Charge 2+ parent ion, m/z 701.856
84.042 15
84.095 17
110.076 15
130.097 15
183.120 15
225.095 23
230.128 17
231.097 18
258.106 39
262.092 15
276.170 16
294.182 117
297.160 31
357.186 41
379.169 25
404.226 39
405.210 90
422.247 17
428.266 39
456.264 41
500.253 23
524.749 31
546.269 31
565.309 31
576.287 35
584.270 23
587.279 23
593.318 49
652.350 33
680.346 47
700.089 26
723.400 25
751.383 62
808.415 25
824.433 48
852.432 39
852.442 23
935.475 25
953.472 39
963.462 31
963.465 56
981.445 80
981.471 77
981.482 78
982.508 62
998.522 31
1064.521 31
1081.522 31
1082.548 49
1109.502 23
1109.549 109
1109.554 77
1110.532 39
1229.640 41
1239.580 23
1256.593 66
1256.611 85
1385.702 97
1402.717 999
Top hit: RAEVHSATEQFK, probability 0.99
Chemical formula: C60H95N19O20
Share of listed intensity explained: 30%
Backbone bonds with an ion: 9 of 11
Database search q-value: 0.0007
From protein: NADH-quinone oxidoreductase subunit I (nuoI, O25858)
Protein positions: 12-23
Peak assignments: 294.18 is y2; 1109.55 is b10; 405.21 is y3-NH3; 981.47 is b9; 1256.59 is b11; 751.38 is b7; 963.47 is b9-H2O; 593.32 is b5; 824.43 is a8; 680.35 is b6; 357.19 is b3; 456.26 is b4; 852.43 is b8; 576.29 is b5-NH3; 652.35 is a6; 546.27 is b10-H2O^2; 1239.58 is b11-NH3; 422.25 is y3; 276.17 is y2-H2O

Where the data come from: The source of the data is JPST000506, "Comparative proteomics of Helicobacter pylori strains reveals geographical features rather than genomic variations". The sample: organism: Helicobacter pylori. Protein digestion was performed with trypsin.